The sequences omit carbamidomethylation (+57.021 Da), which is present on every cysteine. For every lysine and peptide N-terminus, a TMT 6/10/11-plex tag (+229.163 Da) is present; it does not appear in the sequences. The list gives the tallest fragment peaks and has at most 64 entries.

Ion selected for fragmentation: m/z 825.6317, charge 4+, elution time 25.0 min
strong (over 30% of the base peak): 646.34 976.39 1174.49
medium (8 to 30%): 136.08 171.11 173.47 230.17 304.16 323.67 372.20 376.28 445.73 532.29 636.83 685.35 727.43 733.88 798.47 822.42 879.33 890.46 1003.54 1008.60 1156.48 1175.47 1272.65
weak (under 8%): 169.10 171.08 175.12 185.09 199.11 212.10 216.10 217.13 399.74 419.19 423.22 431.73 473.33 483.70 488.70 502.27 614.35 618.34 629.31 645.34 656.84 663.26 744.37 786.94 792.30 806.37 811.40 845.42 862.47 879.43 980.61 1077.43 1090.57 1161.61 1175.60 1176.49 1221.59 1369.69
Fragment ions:
* 175.12 = y1 +R
* 304.16 = y2 +E
* 419.19 = y3 +D
* 663.26 = y5 +ED
* 792.30 = y6 +E
* 879.33 = y7 +S
* 976.39 = y8 +P
* 488.70 = y8^2+
* 1077.43 = y9 +T
* 1174.49 = y10 +P
* 532.29 = b3 +TSN
* 646.34 = b4 +N
* 890.46 = b6 +PF
* 1003.54 = b7 +L
* 1090.57 = b8 +S
* 1161.61 = b9 +A
* 1156.48 = y10-H2O
* 629.31 = b4-NH3
* 618.34 = a4
* 862.47 = a6
* 171.11 = internal PT-CO
* 185.09 = internal PS
* 199.11 = internal PT
* 212.10 = internal NP
* 216.10 = internal TN
* 230.17 = intact tag
Putative IDs:
- TSNNPFLSATNTGTTSTSNPTPSEEDDER (very high, 99%)
Modifications: only the fixed ones; Bond coverage: 15 of 28; Neutral mass: 3298.498 Da

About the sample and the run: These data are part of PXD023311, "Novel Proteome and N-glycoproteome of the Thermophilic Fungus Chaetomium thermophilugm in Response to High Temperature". The sample material stems from Thermochaetoides thermophila. Recorded for this sample: strain: CGMCC 3.17990; material: mycelium; medium: CCM medium; time: 3 days growth; temperature: 30, 50 and 55 °C mixed in one TMT set; fraction: 1. Protein digestion was performed with trypsin. For these measurements the instrument was Q Exactive Plus and fragmentation was done by HCD.